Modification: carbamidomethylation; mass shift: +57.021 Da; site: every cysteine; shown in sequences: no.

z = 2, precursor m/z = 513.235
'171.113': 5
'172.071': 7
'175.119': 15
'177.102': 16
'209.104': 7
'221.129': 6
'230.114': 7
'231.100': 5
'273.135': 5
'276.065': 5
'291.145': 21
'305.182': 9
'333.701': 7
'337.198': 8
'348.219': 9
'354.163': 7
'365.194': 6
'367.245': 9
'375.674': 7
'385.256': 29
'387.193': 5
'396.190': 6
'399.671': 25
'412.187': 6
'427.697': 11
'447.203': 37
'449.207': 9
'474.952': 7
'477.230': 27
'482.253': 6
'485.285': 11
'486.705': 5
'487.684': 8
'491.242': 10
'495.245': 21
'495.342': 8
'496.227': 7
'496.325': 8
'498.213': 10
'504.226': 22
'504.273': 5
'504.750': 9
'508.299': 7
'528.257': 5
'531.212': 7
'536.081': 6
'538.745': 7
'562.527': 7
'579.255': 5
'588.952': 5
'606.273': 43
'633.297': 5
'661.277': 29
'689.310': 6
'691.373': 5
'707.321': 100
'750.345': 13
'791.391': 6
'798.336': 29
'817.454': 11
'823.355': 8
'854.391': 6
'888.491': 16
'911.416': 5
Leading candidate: GAVHYYCR, probability 0.99
Modifications: only the fixed ones
Chemical formula: C45H64N14O12S
Calculated mass: 1024.4549 Da
Protein match: cysteine desulfurase (TGME49_211090, A0A125YX27)
Position in protein: 272-279
Order taken from the database: G1-A2, Y6-C7
Annotation:
'171.113': 5 <?>
'172.071': 7 <?>
'175.119': 15 <y1>
'177.102': 16 <?>
'209.104': 7 <?>
'221.129': 6 <?>
'230.114': 7 <?>
'231.100': 5 <?>
'273.135': 5 <?>
'276.065': 5 <?>
'291.145': 21 <?>
'305.182': 9 <?>
'333.701': 7 <?>
'337.198': 8 <a4>
'348.219': 9 <?>
'354.163': 7 <?>
'365.194': 6 <b4>
'367.245': 9 <?>
'375.674': 7 <?>
'385.256': 29 <?>
'387.193': 5 <?>
'396.190': 6 <?>
'399.671': 25 <y5++>
'412.187': 6 <?>
'427.697': 11 <?>
'447.203': 37 <?>
'449.207': 9 <y6++>
'474.952': 7 <?>
'477.230': 27 <?>
'482.253': 6 <?>
'485.285': 11 <?>
'486.705': 5 <?>
'487.684': 8 <?>
'491.242': 10 <?>
'495.245': 21 <?>
'495.342': 8 <?>
'496.227': 7 <?>
'496.325': 8 <?>
'498.213': 10 <y3>
'504.226': 22 <p-H2O++>
'504.273': 5 <?>
'504.750': 9 <?>
'508.299': 7 <?>
'528.257': 5 <b5>
'531.212': 7 <?>
'536.081': 6 <?>
'538.745': 7 <?>
'562.527': 7 <?>
'579.255': 5 <?>
'588.952': 5 <?>
'606.273': 43 <?>
'633.297': 5 <?>
'661.277': 29 <y4>
'689.310': 6 <?>
'691.373': 5 <?>
'707.321': 100 <?>
'750.345': 13 <?>
'791.391': 6 <?>
'798.336': 29 <y5>
'817.454': 11 <?>
'823.355': 8 <?>
'854.391': 6 <?>
'888.491': 16 <?>
'911.416': 5 <?>

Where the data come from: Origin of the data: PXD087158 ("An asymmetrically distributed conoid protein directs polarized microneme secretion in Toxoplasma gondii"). Sample source (organism): Toxoplasma gondii ME49. Experimental condition: extract: streptavidin enrichment of biotinylated proteins, in-gel tryptic digest. Digestion protease: trypsin.